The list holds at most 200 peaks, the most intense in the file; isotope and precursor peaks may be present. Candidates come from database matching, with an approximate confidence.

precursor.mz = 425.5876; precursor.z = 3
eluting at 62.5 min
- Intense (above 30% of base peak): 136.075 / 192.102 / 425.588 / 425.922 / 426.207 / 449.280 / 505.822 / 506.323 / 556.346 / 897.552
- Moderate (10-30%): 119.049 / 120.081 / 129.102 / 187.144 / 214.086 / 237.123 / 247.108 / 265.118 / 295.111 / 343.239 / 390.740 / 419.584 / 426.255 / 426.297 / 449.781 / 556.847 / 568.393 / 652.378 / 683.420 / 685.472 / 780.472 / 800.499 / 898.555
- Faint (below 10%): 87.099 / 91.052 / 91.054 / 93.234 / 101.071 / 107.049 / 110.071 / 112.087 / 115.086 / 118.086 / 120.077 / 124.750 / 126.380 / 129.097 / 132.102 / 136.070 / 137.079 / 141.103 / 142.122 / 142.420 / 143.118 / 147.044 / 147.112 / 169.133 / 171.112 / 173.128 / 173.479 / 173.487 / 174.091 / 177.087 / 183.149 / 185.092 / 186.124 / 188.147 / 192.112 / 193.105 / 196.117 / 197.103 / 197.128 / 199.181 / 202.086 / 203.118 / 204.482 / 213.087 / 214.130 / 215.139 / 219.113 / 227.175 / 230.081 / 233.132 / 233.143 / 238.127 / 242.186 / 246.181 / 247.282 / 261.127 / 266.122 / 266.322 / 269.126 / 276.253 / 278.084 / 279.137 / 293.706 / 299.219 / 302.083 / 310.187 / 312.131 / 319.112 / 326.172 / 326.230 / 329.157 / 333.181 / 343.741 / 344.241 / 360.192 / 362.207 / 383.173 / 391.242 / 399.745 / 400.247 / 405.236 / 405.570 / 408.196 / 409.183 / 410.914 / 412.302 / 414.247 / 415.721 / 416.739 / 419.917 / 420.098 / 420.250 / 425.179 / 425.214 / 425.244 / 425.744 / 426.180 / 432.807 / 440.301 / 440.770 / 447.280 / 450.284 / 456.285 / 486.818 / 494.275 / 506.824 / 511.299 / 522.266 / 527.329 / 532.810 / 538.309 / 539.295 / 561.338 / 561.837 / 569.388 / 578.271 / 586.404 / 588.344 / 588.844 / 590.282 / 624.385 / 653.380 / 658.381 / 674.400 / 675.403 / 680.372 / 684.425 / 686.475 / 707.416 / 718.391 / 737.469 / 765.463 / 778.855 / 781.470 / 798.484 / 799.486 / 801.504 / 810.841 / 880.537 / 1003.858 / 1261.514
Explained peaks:
- y1, 118.086
- y2, 246.181
- y6, 685.472
- y6 2+, 343.239
- y7, 800.499
- y8, 897.552
- y8 2+, 449.280
- y9 2+, 505.822
- y10 2+, 556.346
- b2, 265.118
- b5, 590.282
- y8-NH3 2+, 440.770
- b2-H2O, 247.108
- b3-H2O, 360.192
- a2, 237.123
- p-H2O 3+, 419.584
- p 3+, 425.588
- internal PD-CO, 185.092
- internal TL-CO, 187.144
- internal TL-H2O, 197.128
- internal II-CO, 199.181
- internal PD, 213.087
- internal GR, 214.130
- internal TL, 215.139
- internal II, 227.175
- internal IK, 242.186
- internal LPD, 326.172
- internal DGR, 329.157
- internal PDGR, 426.207
- internal GRII, 440.301
- internal PDGRI, 539.295
- internal PDGRII, 652.378
- R-NH3 immonium, 112.087
- Y immonium, 136.075
- Y immonium isotope, 137.079
- internal TL-CO isotope, 188.147
- a2 isotope, 238.127
- b2 isotope, 266.122
- y6 2+ isotope, 343.741
- y6 2+ 2nd isotope, 344.241
- p-H2O 3+ isotope, 419.917
- p-H2O 3+ 2nd isotope, 420.250
- p 3+ isotope, 425.922
- p 3+ 2nd isotope, 426.255
- y8 2+ isotope, 449.781
- y8 2+ 2nd isotope, 450.284
- y9 2+ isotope, 506.323
- y9 2+ 2nd isotope, 506.824
- y10 2+ isotope, 556.847
- internal PDGRII isotope, 653.380
- y6 isotope, 686.475
- y7 isotope, 801.504
- y8 isotope, 898.555
Ranking:
1. YTLPDGRIIKV (prob. 99%)
Modifications: none
Error: +1.2 ppm
Matched intensity: 63%
Cleavages seen: 7 of 10
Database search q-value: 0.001
Species: Homo sapiens

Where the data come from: Sample source (organism): Homo sapiens. The sample: run type: fraction series; strain: SK-N-MC expressing HLA-A*02:01; material: cells; health: Ewing sarcoma; treatment: interferon gamma; dose: 100 IU/mL; time: 24 h; extract: HLA class I peptides (bb7.2 immunoprecipitation); fraction: 3. No protease was used to prepare these peptides. The instrument was Orbitrap Fusion, and the fragmentation method was HCD.